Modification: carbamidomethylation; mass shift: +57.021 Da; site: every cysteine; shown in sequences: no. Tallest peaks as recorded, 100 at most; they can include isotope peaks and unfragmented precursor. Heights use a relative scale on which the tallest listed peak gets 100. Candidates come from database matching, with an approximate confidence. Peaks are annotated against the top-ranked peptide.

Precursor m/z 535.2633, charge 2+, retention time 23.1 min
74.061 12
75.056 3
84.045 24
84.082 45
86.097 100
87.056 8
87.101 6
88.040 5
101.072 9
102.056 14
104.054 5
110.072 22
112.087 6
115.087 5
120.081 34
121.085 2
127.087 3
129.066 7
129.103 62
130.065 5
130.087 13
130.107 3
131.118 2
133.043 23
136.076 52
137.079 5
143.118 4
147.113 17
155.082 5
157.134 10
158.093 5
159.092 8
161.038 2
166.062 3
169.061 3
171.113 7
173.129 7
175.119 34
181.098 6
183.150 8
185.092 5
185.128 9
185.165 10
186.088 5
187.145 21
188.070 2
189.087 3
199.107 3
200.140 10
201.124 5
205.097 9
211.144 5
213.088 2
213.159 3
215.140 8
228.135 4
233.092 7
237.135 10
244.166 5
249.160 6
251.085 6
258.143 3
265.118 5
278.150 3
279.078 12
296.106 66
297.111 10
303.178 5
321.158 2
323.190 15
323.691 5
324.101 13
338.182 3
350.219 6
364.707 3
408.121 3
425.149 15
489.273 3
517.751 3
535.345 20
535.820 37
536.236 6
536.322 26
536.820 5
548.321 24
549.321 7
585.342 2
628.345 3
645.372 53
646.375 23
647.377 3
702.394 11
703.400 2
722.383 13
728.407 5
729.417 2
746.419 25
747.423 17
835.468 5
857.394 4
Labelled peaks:
mz,ion
86.097,imm L/I
296.106,a2
645.372,y5
136.076,imm Y
175.119,y1
746.419,y6
548.321,y4
646.375,y5 iso1
133.043,a1
747.423,y6 iso1
323.190,y5 2+
425.149,b3
324.101,b2
74.061,imm T
297.111,a2 iso1
183.150,internal PL-CO
549.321,y4 iso1
171.113,internal TP-CO
112.087,imm R-NH3
87.101,imm L/I iso1
181.098,internal TP-H2O
323.691,y5 2+ iso1
137.079,imm Y iso1
265.118,internal YT
728.407,y6-H2O
158.093,y1-NH3
211.144,internal PL
647.377,y5 iso2
199.107,internal TP
338.182,y2
628.345,y5-NH3
364.707,y6-H2O 2+
321.158,y2-NH3
729.417,y6-H2O iso1
Top hit: CYTPPLYR (0.99)
Modified residues: only the fixed ones; Error: +5.4 ppm; Explained intensity: 47%; Cleavages seen: 5 of 7; Order not fixed by the main ion series: C1-Y2, P5-L6

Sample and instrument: The sample material stems from Mus musculus. The sample: strain: GAN-KP gastric cancer cells; material: extracellular vesicles from conditioned medium. Enzymatic digestion was performed using trypsin. MS used: Q Exactive.